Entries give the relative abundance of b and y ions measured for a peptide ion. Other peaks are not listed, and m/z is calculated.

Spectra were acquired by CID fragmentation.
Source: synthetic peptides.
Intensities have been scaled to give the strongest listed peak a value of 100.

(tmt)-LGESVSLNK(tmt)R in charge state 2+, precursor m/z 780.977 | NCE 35
759.504:100.00 y4
529.318:78.96 b3
1218.700:73.68 y9
846.536:63.13 y5
1032.636:63.13 y7
693.922:52.64 b9^2
616.350:42.11 b4
1386.836:42.11 b9
715.419:36.84 b5
343.254:31.57 b1
945.604:26.32 y6
516.822:21.06 y7^2
609.854:21.06 y9^2
915.535:21.06 b7
400.276:15.78 b2
532.377:15.78 y2
646.420:15.78 y3
802.451:15.78 b6
1161.679:15.78 y8
473.306:10.53 y6^2
1029.578:10.53 b8
423.772:5.26 y5^2

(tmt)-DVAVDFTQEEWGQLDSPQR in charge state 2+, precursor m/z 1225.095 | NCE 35
729.398:100.00 b5
1720.792:70.95 y14
487.262:61.28 y4
1086.533:51.61 y9
1962.928:38.72 b15
876.466:32.25 b6
614.371:29.03 b4
900.453:29.03 y8
1105.573:29.03 b8
515.303:25.81 b3
1363.658:25.81 b10
1549.737:25.81 b11
1573.724:25.81 y13
977.514:22.58 b7
444.266:19.36 b2
843.432:19.36 y7
1835.819:19.36 y15
602.289:16.13 y5
1003.466:16.13 y17^2
1344.618:16.13 y11
1472.676:16.13 y12
715.373:12.90 y6
860.900:12.90 y14^2
1053.000:12.90 y18^2
1215.575:12.90 y10
1234.615:12.90 b9
1734.817:12.90 b13
1847.901:12.90 b14
345.197:9.68 b1
400.230:6.45 y3
736.842:6.45 y12^2
787.366:6.45 y13^2
1606.759:6.45 b12
1934.888:6.45 y16
543.770:3.23 y9^2
918.413:3.23 y15^2

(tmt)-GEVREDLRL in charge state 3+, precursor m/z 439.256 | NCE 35
401.287:100.00 y3
458.240:49.00 b6^2
416.234:30.00 b2
450.767:28.00 y7^2
288.203:9.00 y2
336.206:2.00 b4^2
515.303:2.00 b3
645.357:2.00 y5
514.782:1.00 b7^2
516.314:1.00 y4

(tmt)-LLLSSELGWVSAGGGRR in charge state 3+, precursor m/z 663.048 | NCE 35
558.307:100.00 y11^2
1042.635:64.99 b8
872.529:56.98 b6
907.012:41.99 b16^2
822.944:29.00 y16^2
985.613:29.00 b7
709.860:26.00 y14^2
456.338:25.00 b2
766.402:25.00 y15^2
569.422:24.00 b3
743.486:22.00 b5
502.284:20.00 y5
343.254:18.99 b1
759.422:14.00 y8
656.454:12.00 b4
473.254:9.00 y9^2
573.322:8.00 y6
1228.714:8.00 b9
330.680:7.00 y7^2
622.828:7.00 y12^2
445.263:6.00 y4
380.215:5.00 y8^2
1002.523:5.00 y10
287.164:4.00 y6^2
1327.782:3.00 b10
251.646:2.00 y5^2
331.220:2.00 y2
388.242:2.00 y3
945.501:2.00 y9
1115.607:1.00 y11
1244.649:1.00 y12

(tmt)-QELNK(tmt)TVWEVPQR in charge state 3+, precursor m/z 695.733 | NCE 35
793.951:100.00 b9^2
843.485:52.00 b10^2
499.299:38.99 y4
586.856:27.00 b6^2
636.390:25.00 b7^2
799.964:24.00 y11^2
729.429:21.00 b8^2
814.421:20.00 y6
956.041:20.00 b12^2
686.401:16.00 y9^2
864.486:15.00 y12^2
400.230:11.00 y3
536.332:11.00 b5^2
600.355:10.00 b3
487.271:9.00 b2
628.341:9.00 y5
913.489:7.00 y7
743.422:6.00 y10^2
1014.537:6.00 y8
358.229:5.00 b1
714.398:5.00 b4
457.248:1.00 y7^2
892.011:1.00 b11^2

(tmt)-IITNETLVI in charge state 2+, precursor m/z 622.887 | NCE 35
557.386:100.00 b3
1014.603:11.00 b7
231.170:3.00 y2
901.519:1.00 b6

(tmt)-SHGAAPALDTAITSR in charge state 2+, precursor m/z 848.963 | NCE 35
648.367:100.00 y6
1044.568:97.02 y10
653.357:64.99 b5
1049.558:64.99 b9
582.320:50.98 b4
1243.664:38.99 y13
1115.605:32.01 y11
511.283:18.99 b3
454.261:16.00 b2
1380.723:16.00 y14
1186.643:15.00 y12
317.202:10.00 b1
690.865:10.00 y14^2
763.394:10.00 y7
525.282:7.00 b9^2
821.447:7.00 b7
934.531:7.00 b8
611.325:6.00 b11^2
411.227:5.00 b7^2
575.806:5.00 b10^2
1334.727:5.00 b12
467.769:4.00 b8^2
876.479:4.00 y8
947.516:4.00 y9
1221.642:4.00 b11
363.199:3.00 y3
547.320:3.00 y5
1522.806:3.00 b14
476.283:2.00 y4
622.336:2.00 y13^2
718.391:2.00 b13^2
750.410:2.00 b6
667.867:1.00 b12^2
761.907:1.00 b14^2
1150.605:1.00 b10

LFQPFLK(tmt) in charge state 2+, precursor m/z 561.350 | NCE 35
733.481:100.00 y4
389.218:37.99 b3
431.273:32.01 y5^2
376.276:23.00 y1
746.424:13.00 b6
261.160:12.00 b2
489.360:10.00 y2
861.540:5.00 y5
367.244:4.00 y4^2
633.340:4.00 b5
504.808:2.00 y6^2
636.428:2.00 y3